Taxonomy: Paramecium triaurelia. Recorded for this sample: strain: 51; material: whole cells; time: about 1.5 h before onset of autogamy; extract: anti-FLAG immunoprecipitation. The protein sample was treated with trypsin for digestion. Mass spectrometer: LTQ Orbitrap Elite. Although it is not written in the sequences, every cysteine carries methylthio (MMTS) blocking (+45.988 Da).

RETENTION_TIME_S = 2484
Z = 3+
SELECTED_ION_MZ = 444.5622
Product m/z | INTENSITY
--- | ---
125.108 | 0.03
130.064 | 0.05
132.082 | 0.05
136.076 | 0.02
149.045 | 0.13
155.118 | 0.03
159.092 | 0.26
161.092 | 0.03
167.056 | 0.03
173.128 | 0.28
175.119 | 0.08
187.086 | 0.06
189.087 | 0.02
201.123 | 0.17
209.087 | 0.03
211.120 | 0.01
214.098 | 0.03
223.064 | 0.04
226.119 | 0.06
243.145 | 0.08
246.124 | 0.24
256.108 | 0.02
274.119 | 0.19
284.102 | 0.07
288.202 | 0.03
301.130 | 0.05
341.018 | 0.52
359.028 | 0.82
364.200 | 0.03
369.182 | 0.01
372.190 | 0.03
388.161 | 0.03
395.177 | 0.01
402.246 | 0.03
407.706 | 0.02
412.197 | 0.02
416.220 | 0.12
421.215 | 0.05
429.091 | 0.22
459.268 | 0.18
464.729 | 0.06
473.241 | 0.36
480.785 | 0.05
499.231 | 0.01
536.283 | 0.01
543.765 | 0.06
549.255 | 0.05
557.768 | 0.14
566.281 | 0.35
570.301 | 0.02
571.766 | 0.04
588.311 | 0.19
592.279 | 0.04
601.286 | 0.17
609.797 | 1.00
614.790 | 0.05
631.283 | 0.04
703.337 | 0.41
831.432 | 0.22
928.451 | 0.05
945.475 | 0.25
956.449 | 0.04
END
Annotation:
* 159.092 = imm(W)
* 173.128 = a2
* 175.119 = y1
* 201.123 = b2
* 243.145 = internal-NK
* 246.124 = internal-SW-CO
* 256.108 = internal-SW-H2O
* 274.119 = internal-SW
* 288.202 = y2
* 301.130 = internal-WN
* 388.161 = internal-SWN
* 402.246 = y3
* 407.706 = y7-NH3 2+
* 416.220 = y7 2+
* 459.268 = y4
* 464.729 = y8-NH3 2+
* 473.241 = y8 2+
* 557.768 = y9-NH3 2+
* 566.281 = y9 2+
* 570.301 = y5-H2O
* 588.311 = y5
* 601.286 = y10-NH3 2+
* 609.797 = y10 2+
* 703.337 = y6
* 831.432 = y7
* 928.451 = y8-NH3
* 945.475 = y8
Potential peptides:
1) LSWNKDEGNIR, probability 99%
Modifications: none; Theoretical neutral mass: 1330.6630 Da; Explained intensity: 64%; Cleavages seen: 10 of 10; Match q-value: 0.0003; Observed mass: 1330.665 Da; Order not shown by the fragments: none